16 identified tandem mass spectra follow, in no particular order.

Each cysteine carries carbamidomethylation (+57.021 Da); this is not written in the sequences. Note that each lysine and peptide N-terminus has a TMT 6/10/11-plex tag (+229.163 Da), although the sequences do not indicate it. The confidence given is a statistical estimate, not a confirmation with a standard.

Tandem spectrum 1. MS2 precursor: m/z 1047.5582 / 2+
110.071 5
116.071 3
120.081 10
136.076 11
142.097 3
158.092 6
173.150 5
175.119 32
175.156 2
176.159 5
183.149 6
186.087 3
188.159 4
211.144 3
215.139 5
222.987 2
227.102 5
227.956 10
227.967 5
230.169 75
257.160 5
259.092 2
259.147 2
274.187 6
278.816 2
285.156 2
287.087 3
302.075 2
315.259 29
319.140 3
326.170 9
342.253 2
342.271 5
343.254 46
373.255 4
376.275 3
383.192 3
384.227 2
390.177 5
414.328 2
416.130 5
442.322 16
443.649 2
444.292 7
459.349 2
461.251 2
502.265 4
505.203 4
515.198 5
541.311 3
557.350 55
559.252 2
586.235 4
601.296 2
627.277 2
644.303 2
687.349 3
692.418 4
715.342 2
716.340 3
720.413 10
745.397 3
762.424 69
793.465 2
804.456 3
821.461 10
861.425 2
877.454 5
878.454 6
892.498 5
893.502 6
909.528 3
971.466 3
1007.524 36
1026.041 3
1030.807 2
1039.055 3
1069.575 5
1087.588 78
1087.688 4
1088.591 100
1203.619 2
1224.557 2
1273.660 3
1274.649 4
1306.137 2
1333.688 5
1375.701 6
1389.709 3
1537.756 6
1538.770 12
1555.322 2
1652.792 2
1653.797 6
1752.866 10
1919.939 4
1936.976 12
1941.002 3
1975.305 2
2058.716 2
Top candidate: IVDYTADPIN(deam)GFNAVVR (almost certain)
Theoretical neutral mass: 2093.0996 Da
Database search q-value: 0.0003
Organism: Drosophila melanogaster
Peak identities:
- y10 13C, 1088.591
- y10, 1087.588
- whole tag, 230.169
- y7, 762.424
- b3, 557.350
- b1, 343.254
- b7, 1007.524
- y1, 175.119
- a1, 315.259
- b2, 442.322
- imm. Y, 136.076
- b5, 821.461
- b4, 720.413
- imm. F, 120.081
- int. DPI, 326.170
- y4, 444.292
- y1-NH3, 158.092
- y14, 1537.756
- y2, 274.187
- int. PI-CO, 183.149
- y8, 877.454
- b6, 892.498
- int. GFNA, 390.177
- y2-NH3, 257.160
- a4, 692.418
- y3, 373.255
- y5-NH3, 541.311
- int. PIN(deam)G, 383.192
- int. GFN, 319.140
- y12, 1273.660
- int. PI, 211.144
- b11, 1389.709
- int. NA, 186.087
- y7-NH3, 745.397
- a2, 414.328
- y15, 1652.792
- int. PIN(deam)GFN, 644.303
- a5, 793.465
- int. NAV, 285.156

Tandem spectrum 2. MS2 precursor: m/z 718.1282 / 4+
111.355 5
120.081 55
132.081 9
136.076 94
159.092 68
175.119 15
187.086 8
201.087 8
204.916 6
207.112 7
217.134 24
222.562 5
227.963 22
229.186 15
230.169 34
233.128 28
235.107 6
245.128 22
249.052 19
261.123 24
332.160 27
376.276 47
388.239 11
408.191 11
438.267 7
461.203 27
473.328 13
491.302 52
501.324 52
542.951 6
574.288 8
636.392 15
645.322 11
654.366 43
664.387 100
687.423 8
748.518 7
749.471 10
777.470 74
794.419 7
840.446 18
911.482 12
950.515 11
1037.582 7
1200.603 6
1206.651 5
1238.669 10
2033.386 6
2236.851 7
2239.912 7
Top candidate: GTLYIPYAEIAEPFYAWYDK at M+1 (almost certain)
Theoretical neutral mass: 2867.4828 Da
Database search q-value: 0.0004
Organism: Drosophila melanogaster
Peak identities:
- b4, 664.387
- imm. Y, 136.076
- b5, 777.470
- imm. W, 159.092
- imm. F, 120.081
- y2, 491.302
- b3, 501.324
- y1, 376.276
- y3, 654.366
- whole tag, 230.169
- int. PY-CO, 233.128
- int. PYA, 332.160
- int. PYAE, 461.203
- int. PF-CO, 217.134
- int. PY, 261.123
- int. PF, 245.128
- y4, 840.446
- a4, 636.392
- a3, 473.328
- y5, 911.482
- int. PYAEIA, 645.322
- b2, 388.239
- int. PFY, 408.191
- a5, 749.471
- int. PYAEI, 574.288
- int. AE, 201.087
- int. YA-CO, 207.112
- b7, 1037.582
- int. YA, 235.107

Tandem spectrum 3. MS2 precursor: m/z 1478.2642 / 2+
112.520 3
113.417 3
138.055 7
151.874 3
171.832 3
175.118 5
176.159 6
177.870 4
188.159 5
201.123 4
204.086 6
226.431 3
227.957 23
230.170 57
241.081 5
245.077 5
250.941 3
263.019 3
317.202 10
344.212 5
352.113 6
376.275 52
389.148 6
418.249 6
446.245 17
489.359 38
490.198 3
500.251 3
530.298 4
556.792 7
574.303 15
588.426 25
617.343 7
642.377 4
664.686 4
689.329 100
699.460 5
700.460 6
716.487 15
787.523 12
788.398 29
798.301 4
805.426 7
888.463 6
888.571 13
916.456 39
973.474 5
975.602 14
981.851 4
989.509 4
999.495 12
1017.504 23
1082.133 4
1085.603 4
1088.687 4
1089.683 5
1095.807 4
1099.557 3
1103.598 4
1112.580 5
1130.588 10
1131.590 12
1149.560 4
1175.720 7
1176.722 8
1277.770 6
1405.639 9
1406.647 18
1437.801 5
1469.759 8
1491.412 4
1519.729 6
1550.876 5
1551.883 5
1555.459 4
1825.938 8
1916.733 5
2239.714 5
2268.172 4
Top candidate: SEQDVQTICDLCTSLSTAQVLK at M+1 (almost certain)
Theoretical neutral mass: 2953.5142 Da
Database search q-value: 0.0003
Peak identities:
- b4, 689.329
- whole tag, 230.170
- y1, 376.275
- b6, 916.456
- y2, 489.359
- b5, 788.398
- y3, 588.426
- b7, 1017.504
- b10 13C, 1406.647
- b2, 446.245
- b3, 574.303
- y4, 716.487
- y7, 975.602
- y6, 888.571
- b8 13C, 1131.590
- y5, 787.523
- b7-H2O, 999.495
- b8, 1130.588
- b1, 317.202
- b10, 1405.639
- y9 13C, 1176.722
- y9, 1175.720
- a6, 888.463
- a2, 418.249
- y4-NH3 13C, 700.460
- int. ICD, 389.148
- b8-H2O, 1112.580
- y4-NH3, 699.460
- y8 13C, 1089.683
- y8, 1088.687
- a7, 989.509
- int. SL, 201.123
- int. TICD, 490.198

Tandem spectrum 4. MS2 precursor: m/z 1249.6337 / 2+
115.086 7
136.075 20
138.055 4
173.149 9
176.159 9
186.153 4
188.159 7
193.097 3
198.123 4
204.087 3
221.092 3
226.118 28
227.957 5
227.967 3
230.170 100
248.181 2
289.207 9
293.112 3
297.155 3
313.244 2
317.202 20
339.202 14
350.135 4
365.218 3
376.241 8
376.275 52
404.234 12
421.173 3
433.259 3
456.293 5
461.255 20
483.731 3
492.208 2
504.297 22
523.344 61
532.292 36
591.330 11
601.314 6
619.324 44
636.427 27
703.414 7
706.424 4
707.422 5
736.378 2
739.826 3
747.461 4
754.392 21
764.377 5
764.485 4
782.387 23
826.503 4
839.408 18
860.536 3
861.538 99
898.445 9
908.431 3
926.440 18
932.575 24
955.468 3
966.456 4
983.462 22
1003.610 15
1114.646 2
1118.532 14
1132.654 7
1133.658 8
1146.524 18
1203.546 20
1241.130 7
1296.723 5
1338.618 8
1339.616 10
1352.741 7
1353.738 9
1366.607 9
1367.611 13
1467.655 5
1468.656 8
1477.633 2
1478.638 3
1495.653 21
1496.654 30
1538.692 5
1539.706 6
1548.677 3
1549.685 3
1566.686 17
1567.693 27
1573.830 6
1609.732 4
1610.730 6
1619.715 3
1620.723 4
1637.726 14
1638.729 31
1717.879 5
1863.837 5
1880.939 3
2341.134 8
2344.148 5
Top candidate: SSGASYGSGYGYEAAPQIFK (almost certain)
Theoretical neutral mass: 2497.2531 Da
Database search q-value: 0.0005
Peptide ends: one end was not made by the enzyme
Peak identities:
- whole tag, 230.170
- y5, 861.538
- y2, 523.344
- y1, 376.275
- b5, 619.324
- b4, 532.292
- b13 13C, 1496.654
- int. PQ, 226.118
- y3, 636.427
- b14 13C, 1567.693
- y6, 932.575
- b6, 782.387
- b9, 983.462
- a4, 504.297
- b13, 1495.653
- a6, 754.392
- imm. Y, 136.075
- b11, 1203.546
- b1, 317.202
- b3, 461.255
- b8, 926.440
- b7, 839.408
- b10, 1146.524
- b14, 1566.686
- y7, 1003.610
- a10, 1118.532
- int. PQI, 339.202
- b15, 1637.726
- b12 13C, 1367.611
- b2, 404.234
- a5, 591.330
- a12 13C, 1339.616
- a1, 289.207
- b12, 1366.607
- y10 13C, 1353.738
- a8, 898.445
- a12, 1338.618
- a2, 376.241
- y8 13C, 1133.658
- a13 13C, 1468.656
- y8, 1132.654
- parent-NH3++, 1241.130
- y10, 1352.741
- a14 13C, 1539.706
- b5-H2O, 601.314
- a15 13C, 1610.730
- b6-H2O, 764.377
- a13, 1467.655
- a14, 1538.692
- a15, 1609.732
- y4, 764.485
- b15-H2O 13C, 1620.723
- int. PQ-CO, 198.123
- y4-NH3, 747.461
- int. GYE, 350.135
- int. YG, 221.092
- int. APQ, 297.155
- b14-H2O 13C, 1549.685
- int. YE, 293.112
- int. YG-CO, 193.097
- b13-H2O 13C, 1478.638
- a3, 433.259
- b8-H2O, 908.431
- a9, 955.468
- int. GYEA, 421.173
- b15-H2O, 1619.715
- b14-H2O, 1548.677
- b13-H2O, 1477.633
- y8-H2O, 1114.646

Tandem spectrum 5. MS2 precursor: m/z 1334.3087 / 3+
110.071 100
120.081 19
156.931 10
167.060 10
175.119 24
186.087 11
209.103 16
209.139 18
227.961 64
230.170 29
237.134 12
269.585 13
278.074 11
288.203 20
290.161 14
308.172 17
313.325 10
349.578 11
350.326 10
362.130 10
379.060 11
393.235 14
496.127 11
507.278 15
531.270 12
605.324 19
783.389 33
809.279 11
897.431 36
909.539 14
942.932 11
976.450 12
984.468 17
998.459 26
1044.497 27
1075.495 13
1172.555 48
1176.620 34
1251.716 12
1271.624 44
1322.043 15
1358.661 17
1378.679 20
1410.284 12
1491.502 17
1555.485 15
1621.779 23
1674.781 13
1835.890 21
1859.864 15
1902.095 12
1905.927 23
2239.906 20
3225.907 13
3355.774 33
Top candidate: YNFENFQVSNSNNAHVAVNGWSDVGTNSLTSELR at M+1 (highly likely)
Theoretical neutral mass: 3998.8986 Da
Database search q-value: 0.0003
Organism: Drosophila melanogaster
Peak identities:
- imm. H, 110.071
- b7, 1172.555
- b8, 1271.624
- b5, 897.431
- y11, 1176.620
- b4, 783.389
- whole tag, 230.170
- b6, 1044.497
- b15++, 998.459
- y1, 175.119
- y15, 1621.779
- y18, 1905.927
- y13, 1378.679
- y2, 288.203
- y5, 605.324
- imm. F, 120.081
- int. HV-CO, 209.139
- int. AHV, 308.172
- b9, 1358.661
- int. AH, 209.103
- b2, 507.278
- b1, 393.235
- int. HV, 237.134
- int. NA, 186.087

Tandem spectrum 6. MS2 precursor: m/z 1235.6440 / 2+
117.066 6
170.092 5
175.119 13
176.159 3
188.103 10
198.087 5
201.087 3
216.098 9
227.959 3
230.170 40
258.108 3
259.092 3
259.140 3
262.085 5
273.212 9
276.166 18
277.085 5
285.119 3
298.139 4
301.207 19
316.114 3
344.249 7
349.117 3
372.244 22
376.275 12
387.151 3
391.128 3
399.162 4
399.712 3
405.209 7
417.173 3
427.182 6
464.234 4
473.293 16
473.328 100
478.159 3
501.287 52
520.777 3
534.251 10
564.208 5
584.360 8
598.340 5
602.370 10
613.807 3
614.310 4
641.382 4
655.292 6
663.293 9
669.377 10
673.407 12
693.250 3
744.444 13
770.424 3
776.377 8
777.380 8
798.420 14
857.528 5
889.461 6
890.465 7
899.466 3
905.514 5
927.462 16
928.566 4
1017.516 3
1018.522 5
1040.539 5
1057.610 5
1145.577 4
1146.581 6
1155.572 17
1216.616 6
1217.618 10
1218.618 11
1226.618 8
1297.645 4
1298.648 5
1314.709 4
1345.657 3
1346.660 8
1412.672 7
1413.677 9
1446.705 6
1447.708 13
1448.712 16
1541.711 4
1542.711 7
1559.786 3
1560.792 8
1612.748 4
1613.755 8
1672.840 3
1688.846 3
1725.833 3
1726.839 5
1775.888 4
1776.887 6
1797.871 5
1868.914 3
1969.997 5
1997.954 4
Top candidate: AAEPAEELDAADEALAAEPK at M+1 (almost certain)
Theoretical neutral mass: 2468.2688 Da
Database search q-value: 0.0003
Organism: Drosophila melanogaster
Peak identities:
- y2, 473.328
- b3, 501.287
- whole tag, 230.170
- b2, 372.244
- b1, 301.207
- b9, 1155.572
- a3, 473.293
- b7, 927.462
- b6, 798.420
- y5, 744.444
- y1, 376.275
- y4, 673.407
- y3, 602.370
- b5, 669.377
- a1, 273.212
- b12 13C, 1413.677
- y3-H2O, 584.360
- b10, 1226.618
- b14 13C, 1613.755
- a2, 344.249
- b13 13C, 1542.711
- b12, 1412.672
- int. PAEELD, 655.292
- int. EPAE, 427.182
- b8, 1040.539
- b15 13C, 1726.839
- b4, 598.340
- y6, 857.528
- b11 13C, 1298.648
- y8, 1057.610
- int. AEP, 298.139
- y11, 1314.709
- b13, 1541.711
- b14, 1612.748
- y7, 928.566
- a5, 641.382
- b11, 1297.645
- int. ADE, 316.114
- b15, 1725.833
- int. DAA, 258.108
- a6, 770.424
- a7, 899.466
- int. AADE, 387.151
- int. EE, 259.092
- int. AE, 201.087

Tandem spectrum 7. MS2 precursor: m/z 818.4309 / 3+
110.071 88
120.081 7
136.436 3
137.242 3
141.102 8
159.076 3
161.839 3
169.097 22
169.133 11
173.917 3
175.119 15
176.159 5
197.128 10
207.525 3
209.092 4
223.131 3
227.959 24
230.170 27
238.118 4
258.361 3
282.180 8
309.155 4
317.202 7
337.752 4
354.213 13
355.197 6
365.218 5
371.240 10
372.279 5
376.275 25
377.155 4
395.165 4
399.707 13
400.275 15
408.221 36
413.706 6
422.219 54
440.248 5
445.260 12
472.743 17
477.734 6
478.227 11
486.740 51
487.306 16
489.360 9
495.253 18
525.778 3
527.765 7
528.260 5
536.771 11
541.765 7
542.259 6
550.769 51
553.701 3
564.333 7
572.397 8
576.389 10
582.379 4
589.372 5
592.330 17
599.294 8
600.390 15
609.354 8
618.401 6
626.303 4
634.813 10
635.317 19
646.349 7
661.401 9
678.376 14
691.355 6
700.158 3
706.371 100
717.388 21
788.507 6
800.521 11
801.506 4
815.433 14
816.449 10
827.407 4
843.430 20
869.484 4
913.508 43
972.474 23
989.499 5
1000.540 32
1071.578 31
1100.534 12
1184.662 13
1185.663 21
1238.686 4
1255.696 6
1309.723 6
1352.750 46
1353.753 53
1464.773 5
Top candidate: SQFNHEQPALASPVASSTPVR at M+1 (almost certain)
Theoretical neutral mass: 2451.2709 Da
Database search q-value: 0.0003
Organism: Drosophila melanogaster
Peak identities:
- b4, 706.371
- imm. H, 110.071
- b5++, 422.219
- y14 13C, 1353.753
- b6++, 486.740
- b7++, 550.769
- y14, 1352.750
- y9, 913.508
- y10, 1000.540
- y11, 1071.578
- whole tag, 230.170
- b6, 972.474
- int. PA, 169.097
- y7, 717.388
- y12 13C, 1185.663
- b5, 843.430
- b9++ 13C, 635.317
- b3, 592.330
- y1, 175.119
- a5, 815.433
- a4, 678.376
- y3-NH3, 354.213
- y12, 1184.662
- b7, 1100.534
- b2, 445.260
- int. PV-CO, 169.133
- b6-NH3++, 478.227
- int. PV, 197.128
- y8, 816.449
- b9++, 634.813
- y3, 371.240
- int. PA-CO, 141.102
- b8++, 599.294
- int. PAL, 282.180
- a3, 564.333
- y6, 646.349
- b1, 317.202
- imm. F, 120.081
- b7-H2O++, 541.765
- int. ASPV, 355.197
- y13, 1255.696
- b7-NH3++, 542.259
- b5-NH3++, 413.706
- b10++, 691.355
- b6-H2O++, 477.734
- int. PALAS, 440.248
- b9-NH3++, 626.303
- int. HEQ-H2O, 377.155
- int. HEQ, 395.165
- int. AS, 159.076

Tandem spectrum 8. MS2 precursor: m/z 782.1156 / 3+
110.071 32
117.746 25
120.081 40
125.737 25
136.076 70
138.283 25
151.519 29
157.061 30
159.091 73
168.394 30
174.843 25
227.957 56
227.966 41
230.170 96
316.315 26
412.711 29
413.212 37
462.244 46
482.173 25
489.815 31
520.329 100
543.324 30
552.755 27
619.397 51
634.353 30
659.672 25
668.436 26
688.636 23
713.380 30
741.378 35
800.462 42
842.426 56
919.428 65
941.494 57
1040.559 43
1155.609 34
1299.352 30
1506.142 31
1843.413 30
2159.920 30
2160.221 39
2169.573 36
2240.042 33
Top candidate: YGYQTVVNLLGSSLVGSK at M+1 (highly likely)
Theoretical neutral mass: 2342.3251 Da
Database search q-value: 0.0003
Organism: Drosophila melanogaster
Peak identities:
- y3, 520.329
- whole tag, 230.170
- imm. Y, 136.076
- b6, 941.494
- b5, 842.426
- y4, 619.397
- b7, 1040.559
- b4, 741.378
- a4, 713.380

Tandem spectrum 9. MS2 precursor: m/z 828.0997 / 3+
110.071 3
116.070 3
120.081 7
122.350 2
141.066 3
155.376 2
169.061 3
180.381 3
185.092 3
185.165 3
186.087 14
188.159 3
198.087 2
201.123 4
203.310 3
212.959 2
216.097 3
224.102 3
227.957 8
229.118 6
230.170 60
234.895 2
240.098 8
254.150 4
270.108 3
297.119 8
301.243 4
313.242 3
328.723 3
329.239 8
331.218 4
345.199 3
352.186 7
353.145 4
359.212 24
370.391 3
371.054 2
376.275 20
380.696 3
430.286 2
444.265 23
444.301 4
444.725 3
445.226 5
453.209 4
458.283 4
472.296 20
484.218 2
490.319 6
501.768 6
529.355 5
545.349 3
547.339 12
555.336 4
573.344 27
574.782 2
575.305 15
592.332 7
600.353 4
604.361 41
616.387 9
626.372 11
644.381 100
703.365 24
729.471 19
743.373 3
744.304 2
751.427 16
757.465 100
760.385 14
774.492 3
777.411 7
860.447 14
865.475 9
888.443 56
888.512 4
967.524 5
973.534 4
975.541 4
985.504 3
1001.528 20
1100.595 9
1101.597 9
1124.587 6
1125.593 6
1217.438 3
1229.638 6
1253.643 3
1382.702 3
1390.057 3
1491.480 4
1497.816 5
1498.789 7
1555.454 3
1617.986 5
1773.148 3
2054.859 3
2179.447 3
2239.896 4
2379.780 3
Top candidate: VDMQGQIVEQGTTNFGGNK at M+1 (almost certain)
Theoretical neutral mass: 2480.2735 Da
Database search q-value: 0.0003
Organism: Drosophila melanogaster
Peak identities:
- whole tag, 230.170
- b6, 888.443
- y4, 604.361
- b4, 703.365
- b2, 444.265
- b7, 1001.528
- y1, 376.275
- y5, 751.427
- b3, 575.305
- a6, 860.447
- b5, 760.385
- y3, 547.339
- b8 13C, 1101.597
- y6, 865.475
- b8, 1100.595
- b1, 329.239
- imm. F, 120.081
- b9, 1229.638
- y2, 490.319
- y9 13C, 1125.593
- y9, 1124.587
- a7, 973.534
- a1, 301.243

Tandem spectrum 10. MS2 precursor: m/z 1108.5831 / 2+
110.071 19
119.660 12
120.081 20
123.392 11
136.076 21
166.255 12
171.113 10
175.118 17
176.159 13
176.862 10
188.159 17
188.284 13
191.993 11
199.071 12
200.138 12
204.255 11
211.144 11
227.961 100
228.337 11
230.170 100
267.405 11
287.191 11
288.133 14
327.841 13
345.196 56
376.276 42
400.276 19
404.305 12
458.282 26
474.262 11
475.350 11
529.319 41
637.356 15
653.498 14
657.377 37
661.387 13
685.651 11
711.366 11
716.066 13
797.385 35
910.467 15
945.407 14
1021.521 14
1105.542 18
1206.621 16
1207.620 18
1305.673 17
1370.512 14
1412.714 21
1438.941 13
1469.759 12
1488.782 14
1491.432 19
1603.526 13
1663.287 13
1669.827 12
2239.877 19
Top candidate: DLAQFSESVVICCTK at M+1 (almost certain)
Theoretical neutral mass: 2214.1430 Da
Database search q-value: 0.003
Organism: Drosophila melanogaster
Peak identities:
- whole tag, 230.170
- b1, 345.196
- y1, 376.276
- b3, 529.319
- b4, 657.377
- y4, 797.385
- b2, 458.282
- imm. F, 120.081
- b9 13C, 1207.620
- b9, 1206.621
- y5, 910.467
- y3, 637.356
- y12-NH3, 1669.827

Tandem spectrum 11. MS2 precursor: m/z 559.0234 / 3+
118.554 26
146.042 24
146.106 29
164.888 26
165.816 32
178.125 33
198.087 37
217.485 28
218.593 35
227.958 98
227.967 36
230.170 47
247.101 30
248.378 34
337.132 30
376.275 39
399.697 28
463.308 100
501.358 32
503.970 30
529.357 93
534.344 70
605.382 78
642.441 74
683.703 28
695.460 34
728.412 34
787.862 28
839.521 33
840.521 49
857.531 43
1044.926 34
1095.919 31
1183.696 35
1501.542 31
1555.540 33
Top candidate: VSILQSLVAASK at M+1 (almost certain)
Theoretical neutral mass: 1673.0493 Da
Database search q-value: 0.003
Organism: Drosophila melanogaster
Peak identities:
- y2, 463.308
- b3, 529.357
- y4, 605.382
- b4, 642.441
- y3, 534.344
- b6-H2O 13C, 840.521
- whole tag, 230.170
- b6, 857.531
- y1, 376.275
- b6-H2O, 839.521
- a3, 501.358

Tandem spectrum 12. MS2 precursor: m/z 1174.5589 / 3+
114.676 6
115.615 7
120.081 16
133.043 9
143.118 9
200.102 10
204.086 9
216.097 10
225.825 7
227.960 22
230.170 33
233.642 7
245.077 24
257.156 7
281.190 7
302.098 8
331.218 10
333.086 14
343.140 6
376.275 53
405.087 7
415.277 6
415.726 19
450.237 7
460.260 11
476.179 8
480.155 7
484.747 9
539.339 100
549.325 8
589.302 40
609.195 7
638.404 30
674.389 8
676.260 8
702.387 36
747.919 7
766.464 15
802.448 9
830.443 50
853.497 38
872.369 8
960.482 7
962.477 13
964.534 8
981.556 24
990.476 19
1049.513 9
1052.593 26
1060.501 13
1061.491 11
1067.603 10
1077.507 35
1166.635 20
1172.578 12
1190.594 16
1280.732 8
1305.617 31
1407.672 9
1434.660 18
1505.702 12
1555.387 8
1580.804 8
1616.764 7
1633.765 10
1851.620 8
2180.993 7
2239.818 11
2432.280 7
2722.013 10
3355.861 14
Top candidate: TEELQCSIDEAQFCGDELNAQSQVYK at M+1 (almost certain)
Theoretical neutral mass: 3519.6540 Da
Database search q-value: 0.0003
Organism: Drosophila melanogaster
Peak identities:
- y2, 539.339
- y1, 376.275
- b5, 830.443
- b3, 589.302
- y5, 853.497
- b4, 702.387
- b7, 1077.507
- whole tag, 230.170
- b9, 1305.617
- y3, 638.404
- y7, 1052.593
- int. DE, 245.077
- y6, 981.556
- y8, 1166.635
- b6, 990.476
- b10, 1434.660
- imm. F, 120.081
- b8, 1190.594
- y4, 766.464
- int. CGD, 333.086
- a6, 962.477
- b11, 1505.702
- b8-H2O, 1172.578
- b2, 460.260
- int. QS, 216.097
- b1, 331.218
- int. AQ, 200.102
- b12, 1633.765
- a7, 1049.513
- imm. C(cam), 133.043
- a5, 802.448
- y12, 1580.804
- int. CSID, 476.179
- a4, 674.389
- y6-NH3, 964.534
- int. GDE, 302.098
- int. FCGD, 480.155

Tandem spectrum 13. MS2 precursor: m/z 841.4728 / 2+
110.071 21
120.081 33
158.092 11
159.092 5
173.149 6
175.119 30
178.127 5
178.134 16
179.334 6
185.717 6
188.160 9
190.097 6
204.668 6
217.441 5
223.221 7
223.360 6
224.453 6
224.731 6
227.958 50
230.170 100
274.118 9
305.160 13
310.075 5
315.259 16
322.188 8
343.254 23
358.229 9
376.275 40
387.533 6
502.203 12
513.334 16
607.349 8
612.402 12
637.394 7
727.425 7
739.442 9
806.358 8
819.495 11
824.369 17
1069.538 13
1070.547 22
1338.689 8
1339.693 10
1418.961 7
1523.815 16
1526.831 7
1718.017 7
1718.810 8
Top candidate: IFFTTDDVHK at M+1 (almost certain)
Theoretical neutral mass: 1679.9289 Da
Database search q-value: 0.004
Organism: Drosophila melanogaster
Peak identities:
- whole tag, 230.170
- y1, 376.275
- imm. F, 120.081
- b1, 343.254
- b7 13C, 1070.547
- imm. H, 110.071
- y2, 513.334
- a1, 315.259
- b7, 1069.538
- y3, 612.402
- y9 13C, 1339.693
- y9, 1338.689
- b3, 637.394
- y4, 727.425

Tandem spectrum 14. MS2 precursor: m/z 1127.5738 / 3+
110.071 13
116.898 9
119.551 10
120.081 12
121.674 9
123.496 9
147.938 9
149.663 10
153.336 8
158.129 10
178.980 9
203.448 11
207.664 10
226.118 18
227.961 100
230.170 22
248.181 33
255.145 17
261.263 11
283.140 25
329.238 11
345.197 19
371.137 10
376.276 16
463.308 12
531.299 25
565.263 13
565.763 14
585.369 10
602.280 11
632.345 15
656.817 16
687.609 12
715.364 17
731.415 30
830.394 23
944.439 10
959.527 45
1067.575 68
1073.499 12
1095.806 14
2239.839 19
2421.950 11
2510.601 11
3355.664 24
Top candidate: DPCIDGGQGVTVCAPGGAIASVPQFTMSK at M+2 (highly likely)
Theoretical neutral mass: 3377.6824 Da
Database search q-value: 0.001
Organism: Drosophila melanogaster
Peak identities:
- y7, 1067.575
- int. APGG, 283.140
- b5, 830.394
- whole tag, 230.170
- b1, 345.197
- int. APG, 226.118
- b4, 715.364
- y1, 376.276
- y2, 463.308
- imm. F, 120.081
- b3, 602.280
- b7, 944.439

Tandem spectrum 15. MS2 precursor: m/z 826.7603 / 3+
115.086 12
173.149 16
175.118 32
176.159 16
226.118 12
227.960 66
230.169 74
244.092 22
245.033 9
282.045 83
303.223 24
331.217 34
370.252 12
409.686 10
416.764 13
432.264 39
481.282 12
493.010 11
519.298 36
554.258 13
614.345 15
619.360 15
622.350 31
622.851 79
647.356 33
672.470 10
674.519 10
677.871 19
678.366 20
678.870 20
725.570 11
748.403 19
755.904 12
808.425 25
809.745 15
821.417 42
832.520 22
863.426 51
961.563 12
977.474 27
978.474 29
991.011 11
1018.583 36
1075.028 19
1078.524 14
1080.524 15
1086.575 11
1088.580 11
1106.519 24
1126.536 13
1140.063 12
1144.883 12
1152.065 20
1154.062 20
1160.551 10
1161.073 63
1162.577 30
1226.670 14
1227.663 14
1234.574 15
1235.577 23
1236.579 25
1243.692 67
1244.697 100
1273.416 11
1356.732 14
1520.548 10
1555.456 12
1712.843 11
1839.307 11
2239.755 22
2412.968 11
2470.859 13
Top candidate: TTSQTDNEQPQGETAQKR at M+1 (almost certain)
Theoretical neutral mass: 2476.2560 Da
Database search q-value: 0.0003
Organism: Drosophila melanogaster
Peak identities:
- y9 13C, 1244.697
- y9++ 13C, 622.851
- whole tag, 230.169
- y9, 1243.692
- b6, 863.426
- b2, 432.264
- b3, 519.298
- y7, 1018.583
- b1, 331.217
- b4, 647.356
- y1, 175.118
- y9++, 622.350
- b7 13C, 978.474
- b7, 977.474
- b9 13C2, 1236.579
- b8, 1106.519
- a1, 303.223
- b9 13C, 1235.577
- y5, 832.520
- y10-NH3++, 677.871
- b5, 748.403
- a4, 619.360
- b9, 1234.574
- y9-NH3 13C, 1227.663
- a8, 1078.524
- y9-NH3, 1226.670
- y5++, 416.764
- y6++, 481.282
- y6, 961.563
- y13-NH3, 1712.843

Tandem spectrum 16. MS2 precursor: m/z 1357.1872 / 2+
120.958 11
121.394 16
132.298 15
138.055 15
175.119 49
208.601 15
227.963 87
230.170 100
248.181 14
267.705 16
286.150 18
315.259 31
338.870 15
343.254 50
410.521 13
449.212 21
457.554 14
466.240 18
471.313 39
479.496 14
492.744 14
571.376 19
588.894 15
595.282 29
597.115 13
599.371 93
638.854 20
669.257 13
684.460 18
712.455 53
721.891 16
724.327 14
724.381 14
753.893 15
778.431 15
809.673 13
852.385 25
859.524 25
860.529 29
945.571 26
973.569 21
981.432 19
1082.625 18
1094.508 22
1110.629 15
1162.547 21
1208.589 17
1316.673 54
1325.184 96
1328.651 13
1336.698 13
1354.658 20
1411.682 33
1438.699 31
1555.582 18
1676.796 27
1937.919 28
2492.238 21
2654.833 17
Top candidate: LQQLFNHTM(ox)FILEQEEYQR at M+1 (almost certain)
Theoretical neutral mass: 2711.3580 Da
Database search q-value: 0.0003
Peak identities:
- whole tag, 230.170
- b3, 599.371
- b4, 712.455
- b1, 343.254
- y1, 175.119
- b2, 471.313
- a1, 315.259
- y4, 595.282
- b5 13C, 860.529
- a6, 945.571
- y6, 852.385
- b5, 859.524
- y8, 1094.508
- b6, 973.569
- y3-NH3, 449.212
- y10, 1354.658
- a3, 571.376
- y7, 981.432
- y2-NH3, 286.150
- a7, 1082.625
- y3, 466.240
- a4, 684.460
- b7, 1110.629
- y5, 724.327

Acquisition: The origin of the sample is Drosophila melanogaster. Experimental condition: material: embryos; time: 18-24 h after egg laying; extract: anti-HA immunoprecipitation; mixed conditions: BRWD3-HA IP and Oregon-R control IP, 3 replicates each. Proteins were digested with trypsin. Instrument = Orbitrap Fusion; fragmentation = HCD.